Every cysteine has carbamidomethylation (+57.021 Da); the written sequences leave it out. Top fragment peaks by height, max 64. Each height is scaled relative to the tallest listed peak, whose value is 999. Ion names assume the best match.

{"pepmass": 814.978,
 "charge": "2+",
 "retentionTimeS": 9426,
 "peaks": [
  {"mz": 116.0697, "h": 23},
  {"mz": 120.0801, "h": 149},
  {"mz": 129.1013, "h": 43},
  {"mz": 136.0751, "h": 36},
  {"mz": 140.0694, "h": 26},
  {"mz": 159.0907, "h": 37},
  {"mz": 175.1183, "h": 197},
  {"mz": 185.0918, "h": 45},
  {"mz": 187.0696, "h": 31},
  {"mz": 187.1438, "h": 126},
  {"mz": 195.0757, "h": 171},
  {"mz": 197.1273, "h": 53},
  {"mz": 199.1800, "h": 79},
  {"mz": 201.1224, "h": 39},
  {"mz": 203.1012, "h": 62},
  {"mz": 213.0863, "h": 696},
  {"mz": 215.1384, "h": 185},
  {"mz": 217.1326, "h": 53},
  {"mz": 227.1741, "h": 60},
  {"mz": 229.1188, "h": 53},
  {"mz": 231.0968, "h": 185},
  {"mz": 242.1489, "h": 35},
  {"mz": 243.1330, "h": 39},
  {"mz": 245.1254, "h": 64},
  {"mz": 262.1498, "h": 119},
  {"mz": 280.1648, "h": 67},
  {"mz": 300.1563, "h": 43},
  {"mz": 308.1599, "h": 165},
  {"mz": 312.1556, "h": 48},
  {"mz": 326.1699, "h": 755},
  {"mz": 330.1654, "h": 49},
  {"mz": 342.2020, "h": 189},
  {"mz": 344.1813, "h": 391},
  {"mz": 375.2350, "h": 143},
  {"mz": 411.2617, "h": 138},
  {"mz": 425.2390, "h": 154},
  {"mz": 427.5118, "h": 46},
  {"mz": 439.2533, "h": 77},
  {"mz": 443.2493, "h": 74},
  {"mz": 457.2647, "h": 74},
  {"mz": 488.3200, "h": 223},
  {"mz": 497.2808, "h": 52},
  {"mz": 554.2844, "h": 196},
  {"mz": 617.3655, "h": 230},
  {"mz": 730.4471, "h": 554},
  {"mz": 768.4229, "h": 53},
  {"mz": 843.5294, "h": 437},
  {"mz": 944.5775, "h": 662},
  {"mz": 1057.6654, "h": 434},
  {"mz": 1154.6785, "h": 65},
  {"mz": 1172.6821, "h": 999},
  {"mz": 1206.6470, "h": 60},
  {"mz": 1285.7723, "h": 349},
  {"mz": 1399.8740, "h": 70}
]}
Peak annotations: 175.1183 (y1 +R) | 262.1498 (y2 +S) | 375.2350 (y3 +L) | 488.3200 (y4 +I) | 617.3655 (y5 +E) | 730.4471 (y6 +I) | 843.5294 (y7 +I) | 944.5775 (y8 +T) | 1057.6654 (y9 +L) | 1172.6821 (y10 +D) | 1285.7723 (y11 +I) | 231.0968 (b2 +ET) | 344.1813 (b3 +L) | 457.2647 (b4 +I) | 245.1254 (y2-NH3) | 1154.6785 (y10-H2O) | 213.0863 (b2-H2O) | 326.1699 (b3-H2O) | 439.2533 (b4-H2O) | 554.2844 (b5-H2O) | 768.4229 (b7-H2O) | 203.1012 (a2) | 187.1438 (int(TL-CO)) | 197.1273 (int(TL-H2O)) | 199.1800 (int(LI-CO)) | 201.1224 (int(LS)) | 215.1384 (int(TL)) | 227.1741 (int(LI)) | 229.1188 (int(ID)) | 243.1330 (int(IE)) | 312.1556 (int(DLT-H2O)) | 330.1654 (int(DLT)) | 342.2020 (int(LID)) | 443.2493 (int(TLID))
Interpretation: ETLIDLTIIEILSR (almost certain)
Mods: none | Elemental formula: C73H129N17O24 | Monoisotopic mass: 1627.9396 Da | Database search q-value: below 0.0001 | Precursor neutral mass: 1627.941 Da | Order not fixed by the main ion series: E1-T2

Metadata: Species: Glycine max. Conditions of this sample: material: leaf; setting: growth chamber, vermiculite; time: 28 days after planting. The enzyme used for digestion was trypsin. Instrument: Q Exactive HF.